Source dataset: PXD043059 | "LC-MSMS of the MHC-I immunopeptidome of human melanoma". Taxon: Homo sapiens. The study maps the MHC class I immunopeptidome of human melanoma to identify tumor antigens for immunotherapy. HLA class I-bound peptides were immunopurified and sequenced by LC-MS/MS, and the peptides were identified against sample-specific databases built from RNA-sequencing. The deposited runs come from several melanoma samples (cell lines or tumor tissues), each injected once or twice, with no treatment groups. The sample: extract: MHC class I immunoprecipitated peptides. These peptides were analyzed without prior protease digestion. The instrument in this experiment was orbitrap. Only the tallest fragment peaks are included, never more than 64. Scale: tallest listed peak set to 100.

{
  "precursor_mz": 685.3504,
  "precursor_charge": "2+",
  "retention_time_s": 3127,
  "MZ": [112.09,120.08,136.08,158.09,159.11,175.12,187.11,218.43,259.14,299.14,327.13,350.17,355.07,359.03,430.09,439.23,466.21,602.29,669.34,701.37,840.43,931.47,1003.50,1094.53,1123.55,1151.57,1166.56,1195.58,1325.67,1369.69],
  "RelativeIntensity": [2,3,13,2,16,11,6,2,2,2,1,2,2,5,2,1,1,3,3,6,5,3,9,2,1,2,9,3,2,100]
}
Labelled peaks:
* 175.12 = y1
* 439.23 = y3
* 602.29 = y4
* 701.37 = y5
* 187.11 = b2
* 350.17 = b3
* 669.34 = b5
* 931.47 = b7
* 1094.53 = b8
* 1195.58 = b9
* 158.09 = y1-NH3
* 259.14 = y2-NH3
* 840.43 = y6-NH3
* 1003.50 = y7-NH3
* 1166.56 = y8-NH3
* 159.11 = a2
* 1369.69 = prec
* 299.14 = internal YY-CO
* 327.13 = internal YY
* 112.09 = immonium R-NH3
* 136.08 = immonium Y
Top candidate: SVYYRVYYTR
Probability correct: 0.99
Mods: none
Elemental formula: C65H92N16O17
Calculated monoisotopic mass: 1368.6826 Da
Precursor mass error: +2.6 ppm
Intensity explained: 91%
Cleavages seen: 7 of 9
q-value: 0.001
Protein: Golgi resident protein GCP60 (ACBD3, Q9H3P7)
Position in protein: 519-528
Taxon: Homo sapiens